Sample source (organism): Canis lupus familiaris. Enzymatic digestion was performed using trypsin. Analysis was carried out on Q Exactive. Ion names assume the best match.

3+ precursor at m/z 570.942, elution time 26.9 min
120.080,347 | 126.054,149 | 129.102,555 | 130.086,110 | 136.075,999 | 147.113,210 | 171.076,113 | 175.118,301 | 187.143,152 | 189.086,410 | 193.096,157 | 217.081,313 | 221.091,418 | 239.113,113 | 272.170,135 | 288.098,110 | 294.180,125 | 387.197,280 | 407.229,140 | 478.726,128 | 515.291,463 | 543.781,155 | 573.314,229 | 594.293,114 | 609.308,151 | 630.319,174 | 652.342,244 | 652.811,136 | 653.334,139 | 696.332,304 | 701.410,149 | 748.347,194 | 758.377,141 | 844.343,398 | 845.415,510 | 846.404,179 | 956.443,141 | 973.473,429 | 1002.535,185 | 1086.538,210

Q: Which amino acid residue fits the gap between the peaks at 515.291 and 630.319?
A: Between the peaks lies a gap of 115.028, matching aspartate (D), for which the residue mass is 115.027.

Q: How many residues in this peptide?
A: Its length is 15 residues.

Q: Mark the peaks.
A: 175.118 y1 | 387.197 y3 | 515.291 y4 | 630.319 y5 | 758.377 y6 | 845.415 y7 | 973.473 y8 | 1086.538 y9 | 543.781 y9 2+ | 609.308 y10 2+ | 652.811 y11 2+ | 696.332 y12 2+ | 221.091 b2 | 956.443 y8-NH3 | 478.726 y8-NH3 2+ | 193.096 a2 | 136.075 Imm-Y

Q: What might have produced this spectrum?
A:
1) YGVSSMIQSQDKPDR (confidence 0.99)

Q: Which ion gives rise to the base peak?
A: That peak, m/z 136.075, is Imm-Y: the immonium ion of tyrosine.

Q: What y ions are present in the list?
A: y1, y3, y4, y5, y6, y7, y8, y9, y10, y11 and y12.